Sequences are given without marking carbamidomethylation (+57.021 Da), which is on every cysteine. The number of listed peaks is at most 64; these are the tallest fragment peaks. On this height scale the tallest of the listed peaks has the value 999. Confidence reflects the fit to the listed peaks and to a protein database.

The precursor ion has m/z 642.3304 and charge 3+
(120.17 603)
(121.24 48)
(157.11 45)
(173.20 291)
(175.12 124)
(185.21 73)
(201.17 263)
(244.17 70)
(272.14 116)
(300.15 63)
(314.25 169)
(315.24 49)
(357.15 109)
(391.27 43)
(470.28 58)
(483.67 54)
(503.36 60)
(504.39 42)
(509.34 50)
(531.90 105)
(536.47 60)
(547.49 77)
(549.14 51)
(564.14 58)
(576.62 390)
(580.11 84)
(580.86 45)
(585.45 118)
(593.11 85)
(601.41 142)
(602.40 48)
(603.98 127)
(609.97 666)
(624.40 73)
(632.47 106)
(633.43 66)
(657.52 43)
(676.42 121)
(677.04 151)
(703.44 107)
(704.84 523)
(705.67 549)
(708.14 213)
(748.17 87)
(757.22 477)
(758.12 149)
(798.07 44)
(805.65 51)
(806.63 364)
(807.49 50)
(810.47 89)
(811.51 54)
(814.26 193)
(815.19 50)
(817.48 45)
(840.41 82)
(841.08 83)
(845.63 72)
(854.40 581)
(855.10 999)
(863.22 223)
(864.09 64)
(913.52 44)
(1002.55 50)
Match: SLLVTELGSSRT(ph)PETVR (70%); SLLVTELGSS(ph)RTPETVR (15%); SLLVTELGS(ph)SRTPETVR (10%)
These differ only in where the modification sits.
From protein: Inositol monophosphatase 1 (IMPA1, P29218) | Position in protein: 157-173 | Protein's organism: Homo sapiens
What each peak is under the best match: 157.11 [y1-18]; 173.20 [a2]; 175.12 [y1]; 201.17 [b2]; 314.25 [b3]; 357.15 [y3-18]; 536.47 [y10-98(2+)]; 585.45 [y10(2+)]; 593.11 [y11-98(2+)]; 601.41 [y5]; 602.40 [y5 iso1]; 609.97 [p-98(3+)]; 657.52 [y12-98(2+)]; 708.14 [y13-98(2+)]; 757.22 [y13(2+)]; 806.63 [y14(2+)]; 814.26 [y15-98(2+)]; 840.41 [y7-98]; 863.22 [y15(2+)]

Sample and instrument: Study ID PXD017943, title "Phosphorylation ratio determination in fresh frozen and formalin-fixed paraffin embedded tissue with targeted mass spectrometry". Species sampled: Homo sapiens. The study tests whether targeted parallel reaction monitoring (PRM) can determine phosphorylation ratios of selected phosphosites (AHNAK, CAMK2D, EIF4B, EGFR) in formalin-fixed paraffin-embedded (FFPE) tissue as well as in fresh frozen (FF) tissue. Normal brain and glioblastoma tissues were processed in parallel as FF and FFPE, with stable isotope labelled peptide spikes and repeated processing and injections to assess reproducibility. Recorded for this sample: material: fresh frozen brain tissue; clinical group: normal brain. MS used: Orbitrap Fusion Lumos. MS2 resolution: low (0.5 m/z tolerance).